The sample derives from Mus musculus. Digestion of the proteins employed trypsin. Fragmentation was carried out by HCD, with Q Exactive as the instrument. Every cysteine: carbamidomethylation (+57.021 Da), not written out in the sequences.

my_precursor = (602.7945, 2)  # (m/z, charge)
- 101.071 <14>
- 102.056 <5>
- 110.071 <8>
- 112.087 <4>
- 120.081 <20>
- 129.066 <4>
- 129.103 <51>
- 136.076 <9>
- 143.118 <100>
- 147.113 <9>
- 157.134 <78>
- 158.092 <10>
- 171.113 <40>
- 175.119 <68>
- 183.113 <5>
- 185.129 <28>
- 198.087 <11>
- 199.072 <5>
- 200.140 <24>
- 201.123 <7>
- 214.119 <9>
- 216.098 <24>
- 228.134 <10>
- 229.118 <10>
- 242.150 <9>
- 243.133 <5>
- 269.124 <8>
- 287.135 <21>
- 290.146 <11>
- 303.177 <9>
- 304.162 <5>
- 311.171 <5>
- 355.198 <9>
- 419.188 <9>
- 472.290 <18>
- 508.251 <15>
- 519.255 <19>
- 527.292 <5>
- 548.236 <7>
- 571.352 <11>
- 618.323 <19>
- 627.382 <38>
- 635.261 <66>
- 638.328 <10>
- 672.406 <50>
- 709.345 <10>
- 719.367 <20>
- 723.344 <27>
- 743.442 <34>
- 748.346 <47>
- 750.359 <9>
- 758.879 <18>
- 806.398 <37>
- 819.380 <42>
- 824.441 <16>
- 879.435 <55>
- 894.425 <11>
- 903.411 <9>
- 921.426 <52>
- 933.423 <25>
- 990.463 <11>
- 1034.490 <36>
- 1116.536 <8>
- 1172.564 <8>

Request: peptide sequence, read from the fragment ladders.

A neutral mass of 1203.574 Da follows from the precursor at m/z 602.7945 with charge 2+.

y ions: C-terminus first, starting mass water plus a proton (19.018):
y1 175.119: +156.101 = R
y2 290.146: +115.027 = D
y3 419.188: +129.042 = E
y4 548.236: +129.048 = E
y5 635.261: +87.025 = S
y6 748.346: +113.085 = L/I
y7 819.380: +71.034 = A
y8 933.423: +114.043 = N
Remaining mass between the last y ion and MH+: 271.16 = a gap, not read here

That gives [271.16 Da]NALSEEDR; these steps do not settle the rest. I and L are not distinguished.

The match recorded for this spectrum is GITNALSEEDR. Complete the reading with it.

- GIT: calculated 271.153, observed 271.16
Total: 1203.573 Da calculated, 1203.574 Da from the precursor.

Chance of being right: 0.99
What each peak is:
imm(E)	102.056
imm(R-NH3)	112.087
a2	143.118
y1-NH3	158.092
b2	171.113
y1	175.119
internal TNA-H2O	269.124
internal TNA	287.135
y2	290.146
y3	419.188
y4	548.236
y5	635.261
y6	748.346
y7	819.380
y8	933.423